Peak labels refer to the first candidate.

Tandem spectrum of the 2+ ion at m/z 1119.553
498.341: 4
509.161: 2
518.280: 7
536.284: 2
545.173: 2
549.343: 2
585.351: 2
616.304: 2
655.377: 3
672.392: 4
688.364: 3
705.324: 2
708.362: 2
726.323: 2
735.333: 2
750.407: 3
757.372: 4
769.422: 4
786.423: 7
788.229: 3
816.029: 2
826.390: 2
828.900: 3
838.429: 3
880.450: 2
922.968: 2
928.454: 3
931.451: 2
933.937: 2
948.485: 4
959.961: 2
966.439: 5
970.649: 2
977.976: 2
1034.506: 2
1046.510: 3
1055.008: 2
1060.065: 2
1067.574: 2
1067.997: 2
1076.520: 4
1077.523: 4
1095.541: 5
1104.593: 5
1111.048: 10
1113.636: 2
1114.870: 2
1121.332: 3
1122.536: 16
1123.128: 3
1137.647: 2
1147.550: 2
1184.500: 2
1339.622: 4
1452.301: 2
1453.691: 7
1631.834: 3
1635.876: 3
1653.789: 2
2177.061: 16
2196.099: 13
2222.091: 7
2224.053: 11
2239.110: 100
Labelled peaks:
518.280,y5
708.362,y6
966.439,y8
1653.789,y14
977.976,y17²⁺
585.351,b6
672.392,b7
786.423,b8
769.422,b8-NH3
1111.048,precursor-NH3²⁺
Best hit: IVASTLSNPELFEEW[+3.9949]TGNVK
Certainty: unlikely, 35%
Other contenders: other [likely, 65%]
Precursor neutral mass: 2237.091 Da

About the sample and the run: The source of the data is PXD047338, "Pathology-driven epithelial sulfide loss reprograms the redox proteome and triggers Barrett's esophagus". The origin of the sample is Homo sapiens. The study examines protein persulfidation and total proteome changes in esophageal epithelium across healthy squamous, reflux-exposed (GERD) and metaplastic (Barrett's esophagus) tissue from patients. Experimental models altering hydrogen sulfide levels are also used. Sample details: material: esophageal biopsy. The peptides result from digestion with trypsin. The peptides were measured on timsTOF Pro 2.